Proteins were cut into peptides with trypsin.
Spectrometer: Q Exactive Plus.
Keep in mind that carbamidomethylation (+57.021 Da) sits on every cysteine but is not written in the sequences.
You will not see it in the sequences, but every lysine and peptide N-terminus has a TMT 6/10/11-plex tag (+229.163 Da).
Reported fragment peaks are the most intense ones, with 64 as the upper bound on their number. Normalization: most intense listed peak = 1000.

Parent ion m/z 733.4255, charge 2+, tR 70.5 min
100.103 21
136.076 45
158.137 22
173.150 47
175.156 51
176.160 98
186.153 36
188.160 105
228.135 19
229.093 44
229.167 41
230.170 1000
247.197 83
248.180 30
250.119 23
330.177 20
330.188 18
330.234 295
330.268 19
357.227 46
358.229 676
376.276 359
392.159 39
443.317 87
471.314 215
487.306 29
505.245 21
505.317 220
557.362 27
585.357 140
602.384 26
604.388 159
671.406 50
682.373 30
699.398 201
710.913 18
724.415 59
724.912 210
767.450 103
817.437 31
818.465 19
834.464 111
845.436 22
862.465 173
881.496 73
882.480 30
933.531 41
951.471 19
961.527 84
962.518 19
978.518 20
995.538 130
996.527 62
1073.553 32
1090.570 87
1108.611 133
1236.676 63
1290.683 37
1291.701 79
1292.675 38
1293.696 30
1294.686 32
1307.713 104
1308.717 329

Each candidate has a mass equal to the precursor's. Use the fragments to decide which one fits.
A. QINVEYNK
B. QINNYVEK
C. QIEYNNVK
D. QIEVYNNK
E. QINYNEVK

Select B (QINNYVEK). Matching the b and y ions to the spectrum gives 8 for A, 14 for B, 6 for C, 6 for D and 10 for E.

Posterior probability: 99%
Marked peaks: 136.076 Y immonium, 228.135 int. IN, 229.093 int. NN, 230.170 cleaved tag, 330.234 a1+, 358.229 b1+, 376.276 y1+, 392.159 int. NNY, 443.317 a2+, 471.314 b2+, 487.306 y2-H2O+, 505.317 y2+, 557.362 a3+, 585.357 b3+, 604.388 y3+, 671.406 a4+, 682.373 b4-NH3+, 699.398 b4+, 724.415 parent-H2O++, 724.912 parent-NH3++, 767.450 y4+, 834.464 a5+, 845.436 b5-NH3+, 862.465 b5+, 881.496 y5+, 933.531 a6+, 961.527 b6+, 978.518 y6-NH3+, 995.538 y6+, 1073.553 b7-NH3+, 1090.570 b7+, 1108.611 y7+